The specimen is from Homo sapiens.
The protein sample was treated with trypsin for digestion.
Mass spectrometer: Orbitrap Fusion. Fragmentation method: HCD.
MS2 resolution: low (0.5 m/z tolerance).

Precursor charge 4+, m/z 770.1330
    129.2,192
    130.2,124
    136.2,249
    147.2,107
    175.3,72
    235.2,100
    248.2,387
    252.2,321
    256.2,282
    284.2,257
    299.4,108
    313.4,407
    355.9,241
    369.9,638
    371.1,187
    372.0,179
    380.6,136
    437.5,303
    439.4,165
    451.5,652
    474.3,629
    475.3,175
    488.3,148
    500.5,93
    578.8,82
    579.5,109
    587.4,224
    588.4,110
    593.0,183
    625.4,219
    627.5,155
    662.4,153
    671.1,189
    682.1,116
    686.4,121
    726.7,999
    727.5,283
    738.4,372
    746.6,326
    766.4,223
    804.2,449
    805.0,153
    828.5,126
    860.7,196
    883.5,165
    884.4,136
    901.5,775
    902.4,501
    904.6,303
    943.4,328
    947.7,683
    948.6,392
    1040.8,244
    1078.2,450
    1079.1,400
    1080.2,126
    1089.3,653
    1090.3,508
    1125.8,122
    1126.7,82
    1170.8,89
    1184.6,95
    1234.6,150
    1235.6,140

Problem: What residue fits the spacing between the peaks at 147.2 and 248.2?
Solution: Spacing 101.0 -> threonine (T), residue mass 101.0.

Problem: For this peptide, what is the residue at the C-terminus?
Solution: Lysine [K].

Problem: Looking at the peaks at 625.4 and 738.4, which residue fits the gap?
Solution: Difference 113.0, in line with leucine or isoleucine (L/I) (residue mass 113.1).

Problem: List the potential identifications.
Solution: NHHVHLYPWSSLDGAEGSFDIKLPETK (prob. 0.99)

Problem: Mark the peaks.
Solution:
129.2,y1-H2O
136.2,immonium Y
147.2,y1
235.2,b2-NH3
248.2,y2
252.2,b2
313.4,b5^2
369.9,b6^2
451.5,b7^2
474.3,y4
475.3,y4 isotope
488.3,b4
587.4,y5
588.4,y5 isotope
593.0,b9^2
625.4,b5
726.7,y20^3
738.4,b6
746.6,y14^2
804.2,y15^2
828.5,y7
860.7,y16^2
883.5,b7-H2O
901.5,b7
902.4,b7 isotope
947.7,y18^2
1040.8,y19^2
1089.3,y20^2
1125.8,b20^2
1170.8,y21^2
1184.6,b9
1234.6,y11
1235.6,y11 isotope

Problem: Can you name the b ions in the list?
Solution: b2, b4, b5, b6, b7, b9 and b20.

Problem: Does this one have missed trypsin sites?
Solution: Yes: after K22 (1 in all).

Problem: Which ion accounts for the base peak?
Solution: m/z 726.7 corresponds to y20^3, i.e. the last 20 residues (PWSSLDGAEGSFDIKLPETK), charge 3+.

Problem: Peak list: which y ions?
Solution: y1, y2, y4, y5, y7, y11, y14, y15, y16, y18, y19, y20 and y21.